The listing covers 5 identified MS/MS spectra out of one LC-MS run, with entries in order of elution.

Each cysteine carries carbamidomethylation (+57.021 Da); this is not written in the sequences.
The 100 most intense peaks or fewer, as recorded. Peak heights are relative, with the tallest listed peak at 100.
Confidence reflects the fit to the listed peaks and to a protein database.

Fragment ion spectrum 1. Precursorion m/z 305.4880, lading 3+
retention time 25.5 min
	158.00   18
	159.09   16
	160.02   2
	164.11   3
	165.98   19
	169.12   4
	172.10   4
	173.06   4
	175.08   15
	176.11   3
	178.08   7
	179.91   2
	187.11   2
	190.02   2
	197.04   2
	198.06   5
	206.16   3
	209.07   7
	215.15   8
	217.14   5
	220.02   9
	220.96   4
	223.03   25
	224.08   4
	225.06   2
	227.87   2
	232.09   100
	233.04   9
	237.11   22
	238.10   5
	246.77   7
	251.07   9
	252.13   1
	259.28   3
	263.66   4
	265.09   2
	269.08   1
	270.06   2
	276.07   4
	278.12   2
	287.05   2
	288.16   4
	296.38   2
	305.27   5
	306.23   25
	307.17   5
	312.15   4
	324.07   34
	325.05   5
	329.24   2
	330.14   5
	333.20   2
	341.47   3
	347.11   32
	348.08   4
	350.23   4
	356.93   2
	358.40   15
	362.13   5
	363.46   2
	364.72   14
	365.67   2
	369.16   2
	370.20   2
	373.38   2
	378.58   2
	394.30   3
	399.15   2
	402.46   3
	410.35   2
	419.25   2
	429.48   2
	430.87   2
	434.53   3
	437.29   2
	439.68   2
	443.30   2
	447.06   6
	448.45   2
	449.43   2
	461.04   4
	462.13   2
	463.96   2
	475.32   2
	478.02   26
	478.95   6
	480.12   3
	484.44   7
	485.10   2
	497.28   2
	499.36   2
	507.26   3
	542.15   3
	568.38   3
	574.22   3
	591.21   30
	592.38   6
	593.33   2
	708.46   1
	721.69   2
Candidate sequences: {"SVHIMDGR": "98%"}
Mods: none | Species: Filifactor alocis
Peak assignments: 158.00 -> y1-NH3, 175.08 -> y1, 215.15 -> y2-NH3, 232.09 -> y2, 324.07 -> b3, 347.11 -> y3, 364.72 -> y6++, 478.02 -> y4, 478.95 -> y4 M+1, 591.21 -> y5, 592.38 -> y5 M+1

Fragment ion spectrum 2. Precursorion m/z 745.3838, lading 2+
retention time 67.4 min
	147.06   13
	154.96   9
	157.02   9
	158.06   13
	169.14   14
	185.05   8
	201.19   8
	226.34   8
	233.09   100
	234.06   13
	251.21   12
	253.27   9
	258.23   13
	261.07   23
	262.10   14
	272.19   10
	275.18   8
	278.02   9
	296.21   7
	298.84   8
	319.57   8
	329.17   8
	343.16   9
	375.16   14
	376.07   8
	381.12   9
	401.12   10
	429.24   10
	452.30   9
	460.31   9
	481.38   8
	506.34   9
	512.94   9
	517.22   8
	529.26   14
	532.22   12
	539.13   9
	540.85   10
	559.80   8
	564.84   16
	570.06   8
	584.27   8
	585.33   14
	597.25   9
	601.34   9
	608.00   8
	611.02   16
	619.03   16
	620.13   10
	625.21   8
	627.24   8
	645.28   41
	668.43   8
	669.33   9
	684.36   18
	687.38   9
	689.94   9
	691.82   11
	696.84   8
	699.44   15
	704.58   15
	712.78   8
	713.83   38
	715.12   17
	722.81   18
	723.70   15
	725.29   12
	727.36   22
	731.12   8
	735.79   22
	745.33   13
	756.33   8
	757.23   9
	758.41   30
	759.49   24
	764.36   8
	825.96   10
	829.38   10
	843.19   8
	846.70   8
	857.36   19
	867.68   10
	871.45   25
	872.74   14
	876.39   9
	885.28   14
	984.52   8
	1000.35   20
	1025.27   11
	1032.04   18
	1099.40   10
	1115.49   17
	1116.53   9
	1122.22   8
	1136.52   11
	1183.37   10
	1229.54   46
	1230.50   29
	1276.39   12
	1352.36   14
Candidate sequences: {"M[Oxidation]INDEIILQDAAK": "99%"}
Mods: oxidation on M1 | Species: Filifactor alocis
Peak assignments: 147.06 -> y1, 233.09 -> a2, 261.07 -> b2, 375.16 -> b3, 532.22 -> y5, 619.03 -> b5, 627.24 -> y6-H2O, 645.28 -> y6, 758.41 -> y7, 871.45 -> y8, 1000.35 -> y9, 1115.49 -> y10, 1116.53 -> y10 M+1, 1229.54 -> y11, 1230.50 -> y11 M+1

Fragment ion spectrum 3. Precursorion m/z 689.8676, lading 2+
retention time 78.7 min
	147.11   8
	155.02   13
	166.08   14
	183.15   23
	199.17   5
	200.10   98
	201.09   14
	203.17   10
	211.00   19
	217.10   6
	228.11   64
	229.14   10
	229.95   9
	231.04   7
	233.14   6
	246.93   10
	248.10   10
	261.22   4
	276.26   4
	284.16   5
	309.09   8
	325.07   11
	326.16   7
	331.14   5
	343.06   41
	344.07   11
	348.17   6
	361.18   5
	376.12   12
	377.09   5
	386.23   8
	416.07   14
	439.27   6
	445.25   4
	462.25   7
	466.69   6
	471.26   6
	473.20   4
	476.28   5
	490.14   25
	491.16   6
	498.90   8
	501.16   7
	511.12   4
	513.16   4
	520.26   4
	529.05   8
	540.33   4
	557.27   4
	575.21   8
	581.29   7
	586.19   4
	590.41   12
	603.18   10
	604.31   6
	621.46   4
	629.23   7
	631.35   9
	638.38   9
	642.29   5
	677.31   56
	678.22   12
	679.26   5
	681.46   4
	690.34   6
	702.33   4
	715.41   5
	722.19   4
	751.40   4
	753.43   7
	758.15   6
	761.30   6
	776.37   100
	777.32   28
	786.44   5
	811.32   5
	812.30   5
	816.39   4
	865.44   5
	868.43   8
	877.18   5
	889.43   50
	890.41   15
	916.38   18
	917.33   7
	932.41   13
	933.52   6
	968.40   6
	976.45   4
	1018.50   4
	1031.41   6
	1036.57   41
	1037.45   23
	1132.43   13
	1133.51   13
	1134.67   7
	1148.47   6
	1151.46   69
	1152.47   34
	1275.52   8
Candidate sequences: {"NLDFIVSNDLTK": "99%"}
Mods: none | Species: Filifactor alocis
Peak assignments: 147.11 -> y1, 200.10 -> a2, 211.00 -> b2-NH3, 228.11 -> b2, 248.10 -> y2, 325.07 -> b3-H2O, 343.06 -> b3, 361.18 -> y3, 445.25 -> y8++, 462.25 -> a4, 473.20 -> b4-NH3, 476.28 -> y4, 490.14 -> b4, 491.16 -> b4 M+1, 575.21 -> a5, 586.19 -> b5-NH3, 590.41 -> y5, 603.18 -> b5, 677.31 -> y6, 678.22 -> y6 M+1, 702.33 -> b6, 776.37 -> y7, 777.32 -> y7 M+1, 889.43 -> y8, 890.41 -> y8 M+1, 1036.57 -> y9, 1037.45 -> y9 M+1, 1151.46 -> y10, 1152.47 -> y10 M+1

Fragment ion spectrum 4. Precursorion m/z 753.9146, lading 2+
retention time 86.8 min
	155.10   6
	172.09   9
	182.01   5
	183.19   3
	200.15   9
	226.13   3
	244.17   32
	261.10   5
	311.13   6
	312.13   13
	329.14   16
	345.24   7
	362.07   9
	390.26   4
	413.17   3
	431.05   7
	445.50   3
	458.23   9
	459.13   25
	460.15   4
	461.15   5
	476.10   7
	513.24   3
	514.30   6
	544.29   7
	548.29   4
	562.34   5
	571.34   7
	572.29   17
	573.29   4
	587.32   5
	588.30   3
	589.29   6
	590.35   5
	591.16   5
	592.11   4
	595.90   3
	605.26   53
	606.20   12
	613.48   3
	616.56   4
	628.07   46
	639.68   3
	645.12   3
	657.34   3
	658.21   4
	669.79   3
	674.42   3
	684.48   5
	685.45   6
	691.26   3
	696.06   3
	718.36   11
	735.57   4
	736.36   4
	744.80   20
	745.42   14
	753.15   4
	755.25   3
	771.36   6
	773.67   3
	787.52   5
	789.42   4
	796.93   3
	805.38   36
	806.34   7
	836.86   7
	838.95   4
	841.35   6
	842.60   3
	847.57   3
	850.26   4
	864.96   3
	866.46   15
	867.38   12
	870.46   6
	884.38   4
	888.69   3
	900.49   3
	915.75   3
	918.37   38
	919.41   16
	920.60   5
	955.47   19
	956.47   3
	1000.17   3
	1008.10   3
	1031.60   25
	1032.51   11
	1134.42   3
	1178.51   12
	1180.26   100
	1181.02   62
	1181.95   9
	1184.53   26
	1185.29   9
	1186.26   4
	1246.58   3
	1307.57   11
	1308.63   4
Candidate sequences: {"QAEFLLSIPYTPK": "99%"}
Mods: none | Species: Filifactor alocis
Peak assignments: 172.09 -> a2, 182.01 -> b2-H2O, 200.15 -> b2, 226.13 -> y2-H2O, 244.17 -> y2, 311.13 -> b3-H2O, 312.13 -> b3-NH3, 329.14 -> b3, 345.24 -> y3, 458.23 -> b4-H2O, 459.13 -> b4-NH3, 460.15 -> b4-NH3 M+1, 476.10 -> b4, 571.34 -> b5-H2O, 572.29 -> b5-NH3, 573.29 -> b5-NH3 M+1, 587.32 -> y5-H2O, 589.29 -> b5, 605.26 -> y5, 606.20 -> y5 M+1, 718.36 -> y6, 744.80 -> precursor-H2O++, 771.36 -> b7-H2O, 789.42 -> b7, 805.38 -> y7, 806.34 -> y7 M+1, 884.38 -> b8-H2O, 900.49 -> y8-H2O, 918.37 -> y8, 919.41 -> y8 M+1, 1031.60 -> y9, 1032.51 -> y9 M+1, 1178.51 -> y10, 1246.58 -> b11-NH3, 1307.57 -> y11, 1308.63 -> y11 M+1

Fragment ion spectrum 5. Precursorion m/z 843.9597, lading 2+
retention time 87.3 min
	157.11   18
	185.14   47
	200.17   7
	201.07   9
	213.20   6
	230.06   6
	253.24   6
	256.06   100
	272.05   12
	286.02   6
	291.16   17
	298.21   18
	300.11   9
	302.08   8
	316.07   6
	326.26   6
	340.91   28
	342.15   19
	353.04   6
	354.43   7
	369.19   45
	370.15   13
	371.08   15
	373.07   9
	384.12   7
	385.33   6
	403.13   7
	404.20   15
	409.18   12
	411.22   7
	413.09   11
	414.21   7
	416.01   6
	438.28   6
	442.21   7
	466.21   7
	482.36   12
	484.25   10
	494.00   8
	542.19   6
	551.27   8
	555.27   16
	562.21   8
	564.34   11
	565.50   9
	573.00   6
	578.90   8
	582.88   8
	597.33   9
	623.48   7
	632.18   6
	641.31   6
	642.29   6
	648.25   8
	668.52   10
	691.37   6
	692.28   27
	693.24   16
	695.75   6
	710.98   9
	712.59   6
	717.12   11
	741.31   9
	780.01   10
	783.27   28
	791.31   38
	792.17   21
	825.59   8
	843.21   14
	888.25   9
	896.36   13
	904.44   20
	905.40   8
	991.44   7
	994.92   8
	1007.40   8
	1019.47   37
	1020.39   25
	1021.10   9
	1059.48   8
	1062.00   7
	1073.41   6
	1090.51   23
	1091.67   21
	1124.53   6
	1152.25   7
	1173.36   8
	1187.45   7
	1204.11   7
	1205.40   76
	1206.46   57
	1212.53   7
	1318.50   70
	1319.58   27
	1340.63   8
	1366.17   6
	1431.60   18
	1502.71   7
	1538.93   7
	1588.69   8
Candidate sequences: {"IAALLDADIVQCIGSK": "99%"}
Mods: only the fixed ones | Species: Filifactor alocis
Peak assignments: 157.11 -> a2, 185.14 -> b2, 256.06 -> b3, 291.16 -> y3, 369.19 -> b4, 370.15 -> b4 M+1, 404.20 -> y4, 482.36 -> b5, 564.34 -> y5, 597.33 -> b6, 692.28 -> y6, 783.27 -> b8, 791.31 -> y7, 792.17 -> y7 M+1, 896.36 -> b9, 904.44 -> y8, 905.40 -> y8 M+1, 1019.47 -> y9, 1020.39 -> y9 M+1, 1073.41 -> y10-NH3, 1090.51 -> y10, 1187.45 -> y11-H2O, 1205.40 -> y11, 1206.46 -> y11 M+1, 1318.50 -> y12, 1319.58 -> y12 M+1, 1431.60 -> y13, 1502.71 -> y14

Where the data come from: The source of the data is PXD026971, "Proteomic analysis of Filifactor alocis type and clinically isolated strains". In terms of species, the sample is from Filifactor alocis. The study compares the whole proteomes of a Filifactor alocis reference strain and nine clinical oral isolates by label-free quantification, in triplicate cultures per strain. Strains carrying the RTX toxin gene ftxA are compared with strains lacking it. Sample conditions: material: cells; medium: fastidious anaerobe agar; time: 3 days; extract: tryptic digest (PreOmics iST). The protease here was trypsin. Recorded with HCD fragmentation (instrument: Orbitrap Fusion). Fragments were measured at unit resolution, so match them within 0.5 m/z.